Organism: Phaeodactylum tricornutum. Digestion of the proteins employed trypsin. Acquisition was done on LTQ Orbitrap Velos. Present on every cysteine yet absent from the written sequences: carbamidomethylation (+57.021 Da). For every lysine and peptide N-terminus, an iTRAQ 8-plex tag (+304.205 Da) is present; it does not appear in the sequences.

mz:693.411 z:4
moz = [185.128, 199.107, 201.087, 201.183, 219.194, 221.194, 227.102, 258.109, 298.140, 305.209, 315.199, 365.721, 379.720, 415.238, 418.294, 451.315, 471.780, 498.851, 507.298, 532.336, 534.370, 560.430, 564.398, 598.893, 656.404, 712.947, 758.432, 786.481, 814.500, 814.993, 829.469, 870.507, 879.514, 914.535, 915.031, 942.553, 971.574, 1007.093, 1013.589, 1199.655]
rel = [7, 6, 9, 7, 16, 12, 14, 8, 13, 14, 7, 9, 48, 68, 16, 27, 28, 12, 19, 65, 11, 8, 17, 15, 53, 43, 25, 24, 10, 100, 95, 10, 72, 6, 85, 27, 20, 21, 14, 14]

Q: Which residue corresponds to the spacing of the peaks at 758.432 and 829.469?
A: A residue mass of 71.037, that of alanine (A), matches the observed gap of 71.037.

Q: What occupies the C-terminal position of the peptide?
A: Lysine [K].

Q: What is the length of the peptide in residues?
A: 17 residues long.

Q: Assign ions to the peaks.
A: internal AI 185.128 | internal PE-CO 199.107 | internal EA 201.087 | internal PE 227.102 | internal AEG 258.109 | internal PEA 298.140 | whole tag 305.209 | b(1) 418.294 | y(1) 451.315 | y(3)^2 498.851 | b(2) 532.336 | y(4)^2 534.370 | y(2) 564.398 | y(5)^2 598.893 | y(6)^2 656.404 | y(7)^2 712.947 | b(4) 758.432 | y(8)^2 786.481 | y(9)^2 814.993 | b(5) 829.469 | y(10)-H2O^2 870.507 | y(10)^2 879.514 | y(11)^2 915.031 | b(6) 942.553 | y(12)^2 971.574 | y(13)^2 1007.093 | b(7) 1013.589 | b(9) 1199.655

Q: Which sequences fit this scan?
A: LNPEAIAEGFLDEAKLK
Reliability: 99%
Other contenders: none

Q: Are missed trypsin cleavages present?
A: n = 1; after K15.

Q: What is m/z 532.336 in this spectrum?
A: m/z 532.336: b(2), the first 2 residues (LN), charge 1+.

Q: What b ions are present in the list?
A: b1, b2, b4, b5, b6, b7 and b9.

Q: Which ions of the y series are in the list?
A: y1, y2, y3, y4, y5, y6, y7, y8, y9, y10, y11, y12 and y13.